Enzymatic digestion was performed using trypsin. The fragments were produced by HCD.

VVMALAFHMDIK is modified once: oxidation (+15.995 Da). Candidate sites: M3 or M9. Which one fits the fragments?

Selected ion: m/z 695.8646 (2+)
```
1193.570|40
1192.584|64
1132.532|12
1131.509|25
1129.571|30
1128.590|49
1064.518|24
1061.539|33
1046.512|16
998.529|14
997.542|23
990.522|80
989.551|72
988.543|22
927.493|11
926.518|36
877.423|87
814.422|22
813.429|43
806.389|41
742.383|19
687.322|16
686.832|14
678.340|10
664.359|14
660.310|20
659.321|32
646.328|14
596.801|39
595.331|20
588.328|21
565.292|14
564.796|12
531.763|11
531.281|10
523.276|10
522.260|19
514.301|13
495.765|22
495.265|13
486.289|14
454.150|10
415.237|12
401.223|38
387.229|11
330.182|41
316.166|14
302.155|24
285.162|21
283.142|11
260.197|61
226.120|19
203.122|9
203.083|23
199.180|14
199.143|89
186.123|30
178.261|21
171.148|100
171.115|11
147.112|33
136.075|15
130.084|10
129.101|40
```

The modification sits at M9, so the peptide is VVMALAFHM(ox)DIK. There is a fit between b3+ at 330.182, y7+ at 877.423 and y8+ at 990.522 and M9, and none between b3+ at 330.182, y7+ at 877.423 and y8+ at 990.522 and M3.

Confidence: 0.99
Fragment annotation: 147.112 y1+, 260.197 y2+, 522.260 y4+, 659.321 y5+, 806.389 y6+, 877.423 y7+, 990.522 y8+, 495.765 y8++, 1061.539 y9+, 531.281 y9++, 1192.584 y10+, 596.801 y10++, 646.328 y11++, 199.143 b2+, 330.182 b3+, 401.223 b4+, 514.301 b5+, 129.101 y1-H2O+, 130.084 y1-NH3+, 813.429 y7-CH4SO+, 997.542 y9-CH4SO+, 1128.590 y10-CH4SO+, 564.796 y10-CH4SO++, 171.148 a2+, 203.083 internal-MA, 302.155 internal-VMA, 316.166 internal-MAL, 415.237 internal-VMAL